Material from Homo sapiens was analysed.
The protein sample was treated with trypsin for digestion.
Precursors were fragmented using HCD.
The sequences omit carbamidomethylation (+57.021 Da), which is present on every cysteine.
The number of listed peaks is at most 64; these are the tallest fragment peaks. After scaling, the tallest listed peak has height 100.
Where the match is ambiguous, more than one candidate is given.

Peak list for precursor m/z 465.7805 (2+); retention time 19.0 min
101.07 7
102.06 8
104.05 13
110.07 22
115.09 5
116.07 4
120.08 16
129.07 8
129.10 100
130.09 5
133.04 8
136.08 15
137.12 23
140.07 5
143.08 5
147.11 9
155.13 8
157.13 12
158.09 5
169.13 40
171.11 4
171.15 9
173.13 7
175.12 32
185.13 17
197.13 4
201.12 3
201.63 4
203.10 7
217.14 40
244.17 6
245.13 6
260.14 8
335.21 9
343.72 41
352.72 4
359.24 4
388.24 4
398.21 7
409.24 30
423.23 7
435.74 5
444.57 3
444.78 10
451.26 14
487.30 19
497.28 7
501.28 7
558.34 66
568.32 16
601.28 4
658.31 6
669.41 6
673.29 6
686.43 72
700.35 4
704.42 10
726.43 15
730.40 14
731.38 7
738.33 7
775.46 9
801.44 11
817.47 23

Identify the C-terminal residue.
R, that is, arginine.

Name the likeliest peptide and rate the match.
IMKAQALR (confidence 99%)

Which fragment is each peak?
ion	m/z
y1	175.12
y3	359.24
y4	487.30
y5	558.34
y6	686.43
y6²⁺	343.72
y7	817.47
y7²⁺	409.24
b2	245.13
y1-NH3	158.09
y6-NH3	669.41
y6-NH3²⁺	335.21
a2	217.14
internal-AL-CO	157.13
internal-AL	185.13
internal-MK	260.14
immonium Q	101.07
immonium M	104.05

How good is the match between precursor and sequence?
Error -1.7 ppm vs. calculated m/z 465.7813.

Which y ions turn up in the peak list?
y1, y3, y4, y5, y6 and y7.

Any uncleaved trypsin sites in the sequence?
The sequence shows 1: after K3.

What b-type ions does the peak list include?
b2.